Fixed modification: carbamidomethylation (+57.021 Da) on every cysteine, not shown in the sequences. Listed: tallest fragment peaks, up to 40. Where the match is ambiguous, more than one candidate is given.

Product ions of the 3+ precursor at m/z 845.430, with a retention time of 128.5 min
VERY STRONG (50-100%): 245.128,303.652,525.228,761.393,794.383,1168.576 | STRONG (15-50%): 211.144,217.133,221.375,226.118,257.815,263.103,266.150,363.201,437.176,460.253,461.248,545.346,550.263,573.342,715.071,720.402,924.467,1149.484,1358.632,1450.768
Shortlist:
1) Q(-17.03)SHTLPFPPPPALPFYPASAYPR, probability 35%
2) another sequence or form, probability 65%
Precursor neutral mass: 2533.268 Da
Ions assigned:
- 211.144: int(LP)
- 245.128: y4-NH3 2+
- 266.150: int(PPA)
- 363.201: int(PPPA)
- 437.176: b4
- 460.253: int(PPPPA)
- 550.263: b5
- 573.342: int(PPPPAL)
- 761.393: y7
- 794.383: b7
- 924.467: y8
- 1168.576: y10

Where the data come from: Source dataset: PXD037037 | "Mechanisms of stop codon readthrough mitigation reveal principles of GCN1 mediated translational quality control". The study's record names Caenorhabditis elegans and Homo sapiens. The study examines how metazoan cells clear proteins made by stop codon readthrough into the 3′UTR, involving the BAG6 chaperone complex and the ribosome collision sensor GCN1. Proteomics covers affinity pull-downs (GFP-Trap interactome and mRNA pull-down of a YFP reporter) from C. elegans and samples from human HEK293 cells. enzyme=trypsin. Spectra were acquired by HCD fragmentation; the instrument was Q Exactive HF.